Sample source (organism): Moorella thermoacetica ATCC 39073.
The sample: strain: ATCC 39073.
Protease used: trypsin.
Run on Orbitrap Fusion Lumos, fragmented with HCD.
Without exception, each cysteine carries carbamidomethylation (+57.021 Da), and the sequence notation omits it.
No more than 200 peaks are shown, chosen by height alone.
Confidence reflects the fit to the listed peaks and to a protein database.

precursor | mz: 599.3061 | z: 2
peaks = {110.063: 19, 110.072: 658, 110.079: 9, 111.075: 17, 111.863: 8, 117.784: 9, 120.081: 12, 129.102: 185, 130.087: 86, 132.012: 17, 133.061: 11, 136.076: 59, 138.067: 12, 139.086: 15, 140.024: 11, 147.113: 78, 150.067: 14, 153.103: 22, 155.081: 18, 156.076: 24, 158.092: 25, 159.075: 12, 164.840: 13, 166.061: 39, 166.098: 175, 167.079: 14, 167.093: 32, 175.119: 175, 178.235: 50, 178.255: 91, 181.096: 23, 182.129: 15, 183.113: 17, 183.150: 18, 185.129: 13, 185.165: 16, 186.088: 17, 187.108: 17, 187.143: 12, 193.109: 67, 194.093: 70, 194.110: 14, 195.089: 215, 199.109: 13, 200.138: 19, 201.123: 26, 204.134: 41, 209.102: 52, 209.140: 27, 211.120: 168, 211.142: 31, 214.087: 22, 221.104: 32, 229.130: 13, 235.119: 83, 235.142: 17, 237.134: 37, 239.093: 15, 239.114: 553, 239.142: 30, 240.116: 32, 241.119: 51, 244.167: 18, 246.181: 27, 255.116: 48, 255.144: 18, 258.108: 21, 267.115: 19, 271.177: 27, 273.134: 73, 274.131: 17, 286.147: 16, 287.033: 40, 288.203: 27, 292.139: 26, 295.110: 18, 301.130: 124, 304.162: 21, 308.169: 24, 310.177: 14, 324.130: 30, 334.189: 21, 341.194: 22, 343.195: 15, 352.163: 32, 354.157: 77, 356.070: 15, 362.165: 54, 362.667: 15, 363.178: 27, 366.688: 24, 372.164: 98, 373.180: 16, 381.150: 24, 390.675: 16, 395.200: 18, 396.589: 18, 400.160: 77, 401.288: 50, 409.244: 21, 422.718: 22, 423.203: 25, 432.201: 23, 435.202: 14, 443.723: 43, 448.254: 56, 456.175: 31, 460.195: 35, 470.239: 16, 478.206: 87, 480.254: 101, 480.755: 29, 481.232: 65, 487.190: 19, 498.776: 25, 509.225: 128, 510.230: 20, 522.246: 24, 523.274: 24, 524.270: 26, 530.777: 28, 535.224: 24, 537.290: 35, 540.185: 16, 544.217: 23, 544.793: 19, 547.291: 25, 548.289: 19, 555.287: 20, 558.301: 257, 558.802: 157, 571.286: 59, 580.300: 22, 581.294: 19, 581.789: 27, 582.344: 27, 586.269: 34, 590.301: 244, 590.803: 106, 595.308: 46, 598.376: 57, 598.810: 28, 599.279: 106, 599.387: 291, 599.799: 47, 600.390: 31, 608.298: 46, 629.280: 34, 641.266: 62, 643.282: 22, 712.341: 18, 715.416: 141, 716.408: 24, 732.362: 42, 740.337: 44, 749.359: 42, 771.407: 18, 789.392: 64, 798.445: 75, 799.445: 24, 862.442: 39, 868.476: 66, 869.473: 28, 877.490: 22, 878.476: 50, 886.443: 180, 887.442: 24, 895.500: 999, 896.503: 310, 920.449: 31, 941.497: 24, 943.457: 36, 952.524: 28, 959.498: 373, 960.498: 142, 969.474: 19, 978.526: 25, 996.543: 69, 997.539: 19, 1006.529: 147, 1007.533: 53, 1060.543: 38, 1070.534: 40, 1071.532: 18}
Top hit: HTPM[Oxidation]GQEILR [0.99]
PTMs: oxidation on M4; Molecular formula: C50H84N16O16S; Intensity explained: 42%; Bond coverage: 7 of 9; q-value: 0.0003; Precursor neutral mass: 1196.598 Da; Order not shown by the fragments: G5-E7
Ion assignments: 175.119 (y1+), 288.203 (y2+), 401.288 (y3+), 715.416 (y6+), 862.442 (y7+), 959.498 (y8+), 480.254 (y8++), 1060.543 (y9+), 530.777 (y9++), 239.114 (b2+), 158.092 (y1-NH3+), 271.177 (y2-NH3+), 798.445 (y7-CH4SO+), 422.718 (y7-H2O++), 895.500 (y8-CH4SO+), 448.254 (y8-CH4SO++), 996.543 (y9-CH4SO+), 498.776 (y9-CH4SO++), 221.104 (b2-H2O+), 211.120 (a2+), 308.169 (a3+), 590.301 (precursor-H2O++), 110.072 (Imm-H), 111.075 (Imm-H 13C), 240.116 (b2+ 13C), 480.755 (y8++ 13C), 590.803 (precursor-H2O++ 13C), 799.445 (y7-CH4SO+ 13C), 896.503 (y8-CH4SO+ 13C), 960.498 (y8+ 13C), 997.539 (y9-CH4SO+ 13C)